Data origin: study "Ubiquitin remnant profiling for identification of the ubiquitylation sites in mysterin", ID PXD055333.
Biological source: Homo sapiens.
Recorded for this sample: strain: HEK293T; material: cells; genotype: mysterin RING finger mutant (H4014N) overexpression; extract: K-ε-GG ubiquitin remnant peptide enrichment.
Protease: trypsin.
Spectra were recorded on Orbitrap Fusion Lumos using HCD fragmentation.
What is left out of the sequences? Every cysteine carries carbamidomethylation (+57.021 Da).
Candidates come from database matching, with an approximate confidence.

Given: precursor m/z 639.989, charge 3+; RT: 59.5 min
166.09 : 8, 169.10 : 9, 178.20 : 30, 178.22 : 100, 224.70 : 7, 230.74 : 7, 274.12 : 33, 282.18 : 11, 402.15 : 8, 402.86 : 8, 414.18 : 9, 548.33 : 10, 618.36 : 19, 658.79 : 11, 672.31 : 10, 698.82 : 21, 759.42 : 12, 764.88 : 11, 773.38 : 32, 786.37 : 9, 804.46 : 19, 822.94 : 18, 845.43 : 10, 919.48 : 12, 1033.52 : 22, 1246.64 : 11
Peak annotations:
y4 618.36
y6 +SV 804.46
y7 +D 919.48
y8 +N 1033.52
y10 +NV 1246.64
y13 2+ +PAM 773.38
y14 2+ +V 822.94
b2 +LC 274.12
b6 672.31
b7 +N 786.37
y13-NH3 2+ 764.88
int PA 169.10
int PAMN 414.18
Candidates:
1) LCVPAMNVNDSVTK(+114.04)QK, 98%
Modified residues: a diglycine remnant of ubiquitin on K14 | Calculated monoisotopic mass: 1916.9448 Da | Share of listed intensity explained: 47% | Bond coverage: 8 of 15 | Neutral mass: 1916.945 Da | Residues whose order the peaks leave open: L1-C2, P4-M6, S11-V12, T13-K16